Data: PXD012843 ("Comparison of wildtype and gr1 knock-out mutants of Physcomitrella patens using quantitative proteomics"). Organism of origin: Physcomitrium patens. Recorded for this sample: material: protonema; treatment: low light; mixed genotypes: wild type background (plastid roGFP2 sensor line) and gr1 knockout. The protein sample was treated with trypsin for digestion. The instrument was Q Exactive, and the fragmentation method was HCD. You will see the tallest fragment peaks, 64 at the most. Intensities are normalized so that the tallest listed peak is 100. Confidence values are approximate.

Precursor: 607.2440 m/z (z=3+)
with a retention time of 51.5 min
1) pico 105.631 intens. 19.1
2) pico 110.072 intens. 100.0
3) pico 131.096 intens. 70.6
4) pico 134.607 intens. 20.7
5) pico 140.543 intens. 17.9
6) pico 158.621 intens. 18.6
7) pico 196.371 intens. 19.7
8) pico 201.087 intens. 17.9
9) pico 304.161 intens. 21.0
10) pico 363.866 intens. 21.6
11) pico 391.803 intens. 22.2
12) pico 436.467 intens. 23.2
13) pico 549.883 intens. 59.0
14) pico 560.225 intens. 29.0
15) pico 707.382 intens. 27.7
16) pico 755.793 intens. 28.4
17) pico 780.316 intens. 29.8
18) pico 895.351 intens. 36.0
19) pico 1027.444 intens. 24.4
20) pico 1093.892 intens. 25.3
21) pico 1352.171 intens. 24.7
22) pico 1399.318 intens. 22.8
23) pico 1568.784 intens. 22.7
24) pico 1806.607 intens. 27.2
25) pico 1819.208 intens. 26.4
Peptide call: TAHDFESHDDMTEER [good, 90%]
Chemical formula: C73H106N22O31S
Calculated monoisotopic mass: 1818.7115 Da
Matched intensity: 40%
Cleavages seen: 6 of 14
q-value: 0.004
Source protein: Photosystem I P700 chlorophyll a apoprotein A2 (psaB, Q8MFA2)
Protein positions: 27-41
Species: Physcomitrium patens
Peptide ends: one end was not made by the enzyme
Order taken from the database: T1-A2, D4-E6, S7-H8, D10-E13, E14-R15
Matched peaks: {"110.072": "imm H", "304.161": "y2", "549.883": "y13³⁺", "560.225": "y9²⁺", "755.793": "y12²⁺", "780.316": "y6", "895.351": "y7"}